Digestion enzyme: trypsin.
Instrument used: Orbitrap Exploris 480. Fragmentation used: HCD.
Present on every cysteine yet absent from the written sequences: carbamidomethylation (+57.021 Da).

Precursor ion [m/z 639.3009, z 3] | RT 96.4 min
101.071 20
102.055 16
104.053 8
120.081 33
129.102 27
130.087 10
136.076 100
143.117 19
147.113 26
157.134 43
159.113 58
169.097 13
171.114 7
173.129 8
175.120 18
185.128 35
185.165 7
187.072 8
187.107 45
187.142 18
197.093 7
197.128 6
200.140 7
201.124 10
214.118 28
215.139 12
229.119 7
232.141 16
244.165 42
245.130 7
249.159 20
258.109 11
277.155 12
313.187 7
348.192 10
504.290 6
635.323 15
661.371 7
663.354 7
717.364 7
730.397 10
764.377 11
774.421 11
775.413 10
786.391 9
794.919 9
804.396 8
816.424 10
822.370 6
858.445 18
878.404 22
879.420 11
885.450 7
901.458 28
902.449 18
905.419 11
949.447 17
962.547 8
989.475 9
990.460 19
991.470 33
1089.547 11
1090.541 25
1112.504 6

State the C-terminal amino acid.
K = lysine.

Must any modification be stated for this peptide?
Yes; oxidation on M13.

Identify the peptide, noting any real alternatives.
ALQEQFSYANEMM(ox)IPK [very likely]; else ALQEQFSYANEM(ox)MIPK [long shot]

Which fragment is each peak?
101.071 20 immonium Q
102.055 16 immonium E
104.053 8 immonium M
120.081 33 immonium F
129.102 27 y_1-H2O
130.087 10 y_1-NH3
136.076 100 immonium Y
143.117 19 unknown
147.113 26 y_1
157.134 43 a_2
159.113 58 unknown
169.097 13 unknown
171.114 7 unknown
173.129 8 unknown
175.120 18 unknown
185.128 35 b_2
185.165 7 unknown
187.072 8 unknown
187.107 45 unknown
187.142 18 unknown
197.093 7 unknown
197.128 6 unknown
200.140 7 unknown
201.124 10 unknown
214.118 28 unknown
215.139 12 unknown
229.119 7 unknown
232.141 16 unknown
244.165 42 y_2
245.130 7 unknown
249.159 20 unknown
258.109 11 unknown
277.155 12 unknown
313.187 7 b_3
348.192 10 unknown
504.290 6 y_4
635.323 15 y_5
661.371 7 unknown
663.354 7 unknown
717.364 7 b_6
730.397 10 unknown
764.377 11 y_6
774.421 11 unknown
775.413 10 unknown
786.391 9 b_7-H2O
794.919 9 unknown
804.396 8 b_7
816.424 10 unknown
822.370 6 unknown
858.445 18 unknown
878.404 22 y_7
879.420 11 unknown
885.450 7 y_8-CH4SO
901.458 28 unknown
902.449 18 unknown
905.419 11 unknown
949.447 17 y_8
962.547 8 unknown
989.475 9 unknown
990.460 19 unknown
991.470 33 unknown
1089.547 11 unknown
1090.541 25 unknown
1112.504 6 y_9

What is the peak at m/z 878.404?
m/z 878.404 corresponds to y_7, i.e. the last 7 residues (NEMMIPK), charge 1+.

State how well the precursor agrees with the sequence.
-2.5 ppm, based on a calculated m/z of 639.3025.

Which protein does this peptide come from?
Large ribosomal subunit protein uL5 (rplE, Q1MIC9, Rhizobium johnstonii), residues 21 to 36; the same sequence is also encoded elsewhere (other genes: 1).